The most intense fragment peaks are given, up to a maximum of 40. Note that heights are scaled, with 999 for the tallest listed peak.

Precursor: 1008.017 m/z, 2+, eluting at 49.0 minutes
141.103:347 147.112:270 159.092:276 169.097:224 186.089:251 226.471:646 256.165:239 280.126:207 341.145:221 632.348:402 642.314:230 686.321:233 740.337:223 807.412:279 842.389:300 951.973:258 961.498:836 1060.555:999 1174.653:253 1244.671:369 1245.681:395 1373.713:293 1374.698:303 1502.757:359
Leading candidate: ALAEQEEAIVSELNSVQGK
Probability: 99%
Mods: none
Formula: C85H143N23O33
Share of listed intensity explained: 62%
Backbone bonds with an ion: 9 of 18
Neutral mass: 2014.019 Da
Annotation: 147.11 = y1, 632.35 = y6, 961.50 = y9, 1060.56 = y10, 1244.67 = y12, 1373.71 = y13, 1502.76 = y14, 256.17 = b3, 642.31 = b6, 842.39 = b8, 807.41 = y15-NH3²⁺, 186.09 = internal QG, 1245.68 = y12 13C

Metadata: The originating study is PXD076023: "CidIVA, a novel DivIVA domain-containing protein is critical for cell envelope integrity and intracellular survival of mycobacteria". The sample: organism: Mycobacterium smegmatis; material: cell lysate immunoprecipitate; treatment: anti-FLAG pull-down; time: 12 h growth. Digested with trypsin. Mass spectrometer orbitrap, fragmentation HCD.